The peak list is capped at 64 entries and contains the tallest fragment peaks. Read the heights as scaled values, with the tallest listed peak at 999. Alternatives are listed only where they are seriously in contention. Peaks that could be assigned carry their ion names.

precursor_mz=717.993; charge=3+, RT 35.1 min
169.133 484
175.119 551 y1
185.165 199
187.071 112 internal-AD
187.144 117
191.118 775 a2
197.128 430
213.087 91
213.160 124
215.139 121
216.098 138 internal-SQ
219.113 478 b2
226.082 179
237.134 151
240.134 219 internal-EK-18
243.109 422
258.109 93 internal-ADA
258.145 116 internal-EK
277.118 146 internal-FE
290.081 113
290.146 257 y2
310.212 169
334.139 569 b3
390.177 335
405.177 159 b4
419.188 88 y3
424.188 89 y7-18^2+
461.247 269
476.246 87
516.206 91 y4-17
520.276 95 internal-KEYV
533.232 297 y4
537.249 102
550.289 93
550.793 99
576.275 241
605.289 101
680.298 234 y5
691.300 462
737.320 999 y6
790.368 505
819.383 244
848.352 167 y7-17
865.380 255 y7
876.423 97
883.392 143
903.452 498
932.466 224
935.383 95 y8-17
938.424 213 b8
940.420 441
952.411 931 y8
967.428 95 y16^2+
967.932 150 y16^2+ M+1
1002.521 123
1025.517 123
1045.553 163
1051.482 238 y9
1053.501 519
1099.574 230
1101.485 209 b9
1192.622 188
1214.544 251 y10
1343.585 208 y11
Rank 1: FADAFEKEYVSQGFNEDR [firm, 99%]
Formula: C96H134N24O33
Calculated monoisotopic mass: 2150.9545 Da
Bonds covered: 14 of 17
Source protein: V-type ATP synthase beta chain (atpB, A3DHP1)
Taxon: Acetivibrio thermocellus
Neutral mass: 2150.957 Da
Residues the ladder does not order: F1-A2, F5-K7

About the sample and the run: Sample conditions: organism: SEM1b microbial consortium (Ruminiclostridium thermocellum, Coprothermobacter proteolyticus, Methanothermobacter thermautotrophicus and others); material: cells from culture; medium: spruce cellulose medium; time: 23 h. Peptides were produced with trypsin as the protease. Acquired on Q Exactive with HCD.